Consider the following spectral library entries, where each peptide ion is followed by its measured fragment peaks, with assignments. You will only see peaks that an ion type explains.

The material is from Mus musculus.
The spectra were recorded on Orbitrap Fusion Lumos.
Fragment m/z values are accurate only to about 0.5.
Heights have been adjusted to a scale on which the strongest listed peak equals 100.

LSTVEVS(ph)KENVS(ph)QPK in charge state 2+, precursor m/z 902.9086
147.12 74 y1
173.13 80 a2
201.12 39 b2
244.12 79 y2
302.13 100 b3
401.20 67 b4
530.26 39 b5
539.21 28 y4
752.37 34 y6 or y12^2
P(correct): 98%

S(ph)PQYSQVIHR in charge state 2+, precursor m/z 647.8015
136.07 18 Imm-Y
175.09 44 y1
295.13 72 b3-98
312.07 14 y2
393.09 10 b3
425.25 21 y3
458.13 11 b4-98
524.10 13 y4
564.26 13 y9^2
598.75 30 prec-98^2
652.25 12 y5
739.20 47 y6
740.23 21 y6 iso1
885.34 11 b8-98 or y7-17
902.37 100 y7
903.40 37 y7 iso1
1030.46 16 y8
P(correct): 99%